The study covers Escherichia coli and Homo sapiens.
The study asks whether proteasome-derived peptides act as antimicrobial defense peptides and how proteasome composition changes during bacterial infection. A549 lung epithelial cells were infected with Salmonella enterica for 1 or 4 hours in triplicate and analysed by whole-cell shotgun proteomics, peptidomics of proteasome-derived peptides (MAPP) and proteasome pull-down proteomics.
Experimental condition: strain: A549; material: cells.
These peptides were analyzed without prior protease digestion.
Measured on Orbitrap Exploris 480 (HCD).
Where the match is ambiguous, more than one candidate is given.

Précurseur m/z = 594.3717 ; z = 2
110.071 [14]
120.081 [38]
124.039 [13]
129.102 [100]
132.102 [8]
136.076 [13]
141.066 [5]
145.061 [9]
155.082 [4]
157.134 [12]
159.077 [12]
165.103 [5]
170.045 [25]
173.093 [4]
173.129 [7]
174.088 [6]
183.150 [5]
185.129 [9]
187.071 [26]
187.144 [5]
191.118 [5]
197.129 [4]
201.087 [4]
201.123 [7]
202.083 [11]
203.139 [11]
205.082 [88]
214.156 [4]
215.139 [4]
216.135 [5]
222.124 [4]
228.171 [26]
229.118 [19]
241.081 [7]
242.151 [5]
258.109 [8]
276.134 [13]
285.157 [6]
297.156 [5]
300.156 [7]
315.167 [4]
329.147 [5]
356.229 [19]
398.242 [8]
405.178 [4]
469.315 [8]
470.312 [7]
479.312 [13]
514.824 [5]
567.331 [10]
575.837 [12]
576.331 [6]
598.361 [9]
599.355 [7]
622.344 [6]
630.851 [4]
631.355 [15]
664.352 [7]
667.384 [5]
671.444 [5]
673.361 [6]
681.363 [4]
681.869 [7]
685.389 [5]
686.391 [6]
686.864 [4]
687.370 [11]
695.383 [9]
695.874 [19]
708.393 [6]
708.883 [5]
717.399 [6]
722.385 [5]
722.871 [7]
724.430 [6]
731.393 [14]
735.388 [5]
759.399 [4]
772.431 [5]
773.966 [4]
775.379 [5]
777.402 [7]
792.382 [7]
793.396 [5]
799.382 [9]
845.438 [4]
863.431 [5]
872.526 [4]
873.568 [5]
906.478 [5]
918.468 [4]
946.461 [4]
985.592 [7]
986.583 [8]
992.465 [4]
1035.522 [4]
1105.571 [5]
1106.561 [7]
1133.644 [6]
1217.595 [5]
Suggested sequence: NSIKKLSTIAL [good]
Modified residues: none
Share of listed intensity explained: 6%
Bond coverage: 5 of 10
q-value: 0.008
Measured neutral mass: 1186.729 Da
Order not fixed by the main ion series: N1-S2, K4-T8
Peak assignments:
mz,ion
132.102,y(1)
203.139,y(2)
202.083,b(2)
315.167,b(3)
872.526,b(8)
185.129,y(2)-H2O
297.156,b(3)-H2O
174.088,a(2)
Likely co-fragmented peptide: VKQIESKTAFQEALDA, charge 3, m/z 593.32; its peaks: y(2) 205.082, b(2) 228.171, b(3) 356.229, b(4) 469.315, b(5) 598.361, b(6) 685.389